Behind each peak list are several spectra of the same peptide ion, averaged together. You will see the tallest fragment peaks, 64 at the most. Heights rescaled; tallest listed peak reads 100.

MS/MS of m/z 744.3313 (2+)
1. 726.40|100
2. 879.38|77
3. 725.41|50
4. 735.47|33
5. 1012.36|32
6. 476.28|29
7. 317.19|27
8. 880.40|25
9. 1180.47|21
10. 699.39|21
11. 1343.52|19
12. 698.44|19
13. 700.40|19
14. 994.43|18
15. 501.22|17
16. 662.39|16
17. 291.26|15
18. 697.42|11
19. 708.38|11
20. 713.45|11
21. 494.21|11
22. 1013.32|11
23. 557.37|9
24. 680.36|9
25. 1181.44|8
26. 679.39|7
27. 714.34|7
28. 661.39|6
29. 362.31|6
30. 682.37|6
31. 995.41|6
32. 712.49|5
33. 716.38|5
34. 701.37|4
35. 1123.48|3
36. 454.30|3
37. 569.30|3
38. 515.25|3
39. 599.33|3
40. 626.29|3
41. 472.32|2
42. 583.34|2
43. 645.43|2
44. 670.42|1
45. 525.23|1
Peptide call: [+144.1021]-YGEDGC[+57.0215]ADVTTR
Assignment confidence: high
Alternatives: n/a
PTMs: an iTRAQ 4-plex tag on the N-terminus and carbamidomethylation on C6
Molecular formula: C57[13C]3H94N17[15N]O24S
Monoisotopic mass: 1486.6480 Da
Protein match: Ferredoxin--nitrite reductase, chloroplastic (NIR1, Q39161)
Taxon: Arabidopsis thaliana
Stretches of unproven order: G5-C6, A7-D8, V9-R12
Annotation: 879.38: y8, 735.47: parent-H2O++, 1012.36: b8, 476.28: y4, 880.40: y8 isotope, 1180.47: y11, 994.43: y9, 662.39: y6, 494.21: b3, 1013.32: b8 isotope, 1181.44: y11 isotope, 995.41: y9 isotope, 1123.48: y10

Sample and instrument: Source species: Arabidopsis thaliana. How were the ions fragmented? By CID. MS2 resolution: low (0.5 m/z tolerance).